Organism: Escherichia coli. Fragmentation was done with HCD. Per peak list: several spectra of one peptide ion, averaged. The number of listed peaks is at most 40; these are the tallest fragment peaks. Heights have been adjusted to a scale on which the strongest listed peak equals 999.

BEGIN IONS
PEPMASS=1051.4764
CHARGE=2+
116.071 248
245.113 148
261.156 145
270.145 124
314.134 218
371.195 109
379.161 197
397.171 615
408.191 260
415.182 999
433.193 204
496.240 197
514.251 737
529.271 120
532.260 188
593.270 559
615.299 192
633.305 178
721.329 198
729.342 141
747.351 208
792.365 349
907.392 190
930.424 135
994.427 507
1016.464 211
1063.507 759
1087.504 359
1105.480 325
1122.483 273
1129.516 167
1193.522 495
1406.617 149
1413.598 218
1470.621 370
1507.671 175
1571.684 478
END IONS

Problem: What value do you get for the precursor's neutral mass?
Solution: The expression (m/z − 1.00728) × 2 evaluates to 2100.938 Da.

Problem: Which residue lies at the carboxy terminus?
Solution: It is lysine (K).

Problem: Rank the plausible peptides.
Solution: AATSTVTGGYAQSDAQGQM[Oxidation]NK - confident, 99%

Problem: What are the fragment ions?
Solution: 261.16 [y2], 379.16 [TGGY internal], 408.19 [y3], 529.27 [y5-CH4SO], 593.27 [y5], 721.33 [y6], 792.37 [y7], 907.39 [y8], 930.42 [y9-CH4SO], 994.43 [y9], 1122.48 [y10], 1129.52 [y11-CH4SO], 1193.52 [y11], 1406.62 [y14-CH4SO], 1413.60 [y13], 1470.62 [y14], 1507.67 [y15-CH4SO], 1571.68 [y15]

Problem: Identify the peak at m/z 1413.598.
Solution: The peak at m/z 1413.598 comes from y13, that is, the last 13 residues (GYAQSDAQGQMNK), charge 1+.

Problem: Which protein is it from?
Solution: Outer membrane protein X (ompX, P0A917), residues 23 to 43.

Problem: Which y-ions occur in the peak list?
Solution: y2, y3, y5, y6, y7, y8, y9, y10, y11, y13, y14 and y15.